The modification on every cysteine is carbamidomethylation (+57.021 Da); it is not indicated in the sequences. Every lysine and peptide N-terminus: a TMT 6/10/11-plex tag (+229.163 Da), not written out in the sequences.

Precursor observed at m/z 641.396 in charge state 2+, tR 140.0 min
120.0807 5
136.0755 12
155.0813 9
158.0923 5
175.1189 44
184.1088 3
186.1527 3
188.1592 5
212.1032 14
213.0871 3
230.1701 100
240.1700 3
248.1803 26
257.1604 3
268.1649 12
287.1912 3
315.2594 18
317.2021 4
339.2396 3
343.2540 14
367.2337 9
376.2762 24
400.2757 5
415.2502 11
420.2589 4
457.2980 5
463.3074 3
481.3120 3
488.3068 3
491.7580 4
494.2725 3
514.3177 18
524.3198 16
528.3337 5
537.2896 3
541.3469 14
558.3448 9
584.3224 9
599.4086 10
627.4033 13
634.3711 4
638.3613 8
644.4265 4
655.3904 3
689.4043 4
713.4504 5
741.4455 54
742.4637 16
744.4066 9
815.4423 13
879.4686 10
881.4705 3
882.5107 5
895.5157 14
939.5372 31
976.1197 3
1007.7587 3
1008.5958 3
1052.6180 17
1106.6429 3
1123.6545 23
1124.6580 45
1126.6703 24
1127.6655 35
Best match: LGGGLNPGLVR
Est. probability: 0.99
Alternative assignments: none in contention
Mods: only the fixed ones | Chemical formula: C54[13C]4H101N16[15N]O15 | Calculated monoisotopic mass: 1280.7768 Da | Intensity explained: 51% | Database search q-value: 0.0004 | Organism: Homo sapiens | Order not fixed by the main ion series: P7-G8
Labelled peaks: 175.1189 -> y1 | 541.3469 -> y5 | 655.3904 -> y6 | 882.5107 -> y9 | 939.5372 -> y10 | 343.2540 -> b1 | 400.2757 -> b2 | 457.2980 -> b3 | 514.3177 -> b4 | 627.4033 -> b5 | 741.4455 -> b6 | 895.5157 -> b8 | 1008.5958 -> b9 | 158.0923 -> y1-NH3 | 257.1604 -> y2-NH3 | 524.3198 -> y5-NH3 | 638.3613 -> y6-NH3 | 315.2594 -> a1 | 599.4086 -> a5 | 713.4504 -> a6 | 268.1649 -> int PGL | 367.2337 -> int PGLV | 230.1701 -> tag ion

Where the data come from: In terms of species, the sample is from Homo sapiens. Recorded for this sample: material: lung tissue; clinical group: never-smoker lung adenocarcinoma without EGFR or ALK alteration; extract: tryptic peptides, high-pH reversed-phase fraction, global proteome; fraction: 16. enzyme=trypsin. Recorded with HCD fragmentation (instrument: Q Exactive).